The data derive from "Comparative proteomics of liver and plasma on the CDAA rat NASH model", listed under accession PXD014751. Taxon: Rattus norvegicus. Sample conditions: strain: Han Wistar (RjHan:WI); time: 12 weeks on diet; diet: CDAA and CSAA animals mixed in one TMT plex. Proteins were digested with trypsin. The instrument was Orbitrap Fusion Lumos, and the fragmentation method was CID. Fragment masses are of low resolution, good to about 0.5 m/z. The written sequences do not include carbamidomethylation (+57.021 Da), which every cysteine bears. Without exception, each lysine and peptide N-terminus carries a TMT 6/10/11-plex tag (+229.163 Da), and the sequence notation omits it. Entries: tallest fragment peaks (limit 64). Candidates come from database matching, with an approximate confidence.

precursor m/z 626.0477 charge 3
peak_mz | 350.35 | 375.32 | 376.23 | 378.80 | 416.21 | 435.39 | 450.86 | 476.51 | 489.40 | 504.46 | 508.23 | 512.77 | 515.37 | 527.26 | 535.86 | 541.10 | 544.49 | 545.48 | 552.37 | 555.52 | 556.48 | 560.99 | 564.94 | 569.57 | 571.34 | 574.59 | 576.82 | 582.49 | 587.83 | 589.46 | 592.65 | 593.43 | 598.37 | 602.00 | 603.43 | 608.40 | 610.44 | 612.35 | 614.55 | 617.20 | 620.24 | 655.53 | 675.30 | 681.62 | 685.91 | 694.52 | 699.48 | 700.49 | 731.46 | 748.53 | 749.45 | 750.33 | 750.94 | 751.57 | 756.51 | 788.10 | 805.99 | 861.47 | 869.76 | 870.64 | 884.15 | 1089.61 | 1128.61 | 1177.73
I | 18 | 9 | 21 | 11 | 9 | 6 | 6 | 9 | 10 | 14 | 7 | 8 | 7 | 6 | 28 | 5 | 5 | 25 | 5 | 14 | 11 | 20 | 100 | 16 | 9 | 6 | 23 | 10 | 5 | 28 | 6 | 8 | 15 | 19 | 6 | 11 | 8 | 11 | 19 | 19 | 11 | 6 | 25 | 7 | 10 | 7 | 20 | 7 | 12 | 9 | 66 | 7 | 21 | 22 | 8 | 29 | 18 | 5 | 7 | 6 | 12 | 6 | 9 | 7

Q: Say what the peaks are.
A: 376.23: y1 +K, 489.40: y2 +L, 699.48: y4 +PI, 350.35: y4 2+, 756.51: y5 +G, 378.80: y5 2+, 869.76: y6 +L, 435.39: y6 2+, 617.20: y9 2+ +SLY, 416.21: b2 +SV, 731.46: b5 +NNS, 504.46: b7 2+ +LY, 560.99: b8 2+ +L, 1177.73: b9 +G, 589.46: b9 2+, 694.52: b11 2+ +PI, 750.94: b12 2+ +L, 620.24: p-H2O 3+, 700.49: y4 iso1

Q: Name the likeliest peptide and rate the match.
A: {"SVNNSLYLGPILK": "very high"}